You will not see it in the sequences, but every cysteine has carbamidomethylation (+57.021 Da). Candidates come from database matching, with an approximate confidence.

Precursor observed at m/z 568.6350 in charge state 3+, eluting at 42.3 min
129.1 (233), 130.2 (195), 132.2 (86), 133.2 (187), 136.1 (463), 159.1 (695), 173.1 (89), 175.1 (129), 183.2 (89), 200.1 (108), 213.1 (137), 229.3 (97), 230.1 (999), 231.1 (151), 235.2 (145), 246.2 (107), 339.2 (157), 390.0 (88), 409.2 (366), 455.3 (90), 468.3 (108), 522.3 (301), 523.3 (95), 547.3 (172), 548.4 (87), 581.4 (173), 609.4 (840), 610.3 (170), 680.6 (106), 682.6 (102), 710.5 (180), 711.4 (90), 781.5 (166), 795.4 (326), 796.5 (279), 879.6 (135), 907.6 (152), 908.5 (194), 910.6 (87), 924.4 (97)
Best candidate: KVVGYYAQWSIYAR
Assignment confidence: 99%
Modified residues: none; Precursor error: +0.0 ppm; Bond coverage: 9 of 13; Residues whose order the peaks leave open: K1-Y5
Peak annotations:
y5 609.4
W immonium 159.1
Y immonium 136.1
y3 409.2
y6 795.4
y4 522.3
b6 710.5
b5 547.3
y5 isotope 610.3
b7 781.5
y1 175.1
y2 246.2
y4 isotope 523.3
b6 isotope 711.4
b8++ 455.3

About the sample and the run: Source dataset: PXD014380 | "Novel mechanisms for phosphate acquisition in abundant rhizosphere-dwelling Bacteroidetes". Sample from Flavobacterium sp. 316. Experimental condition: strain: DSM2064 (UW101); treatment: phosphate replete; dose: 1.4 mM KH2PO4; medium: Minimal A medium with glucose. The proteins were cleaved with trypsin. The instrument used was Orbitrap Fusion ETD. Expect fragment mass errors of up to 0.5 m/z.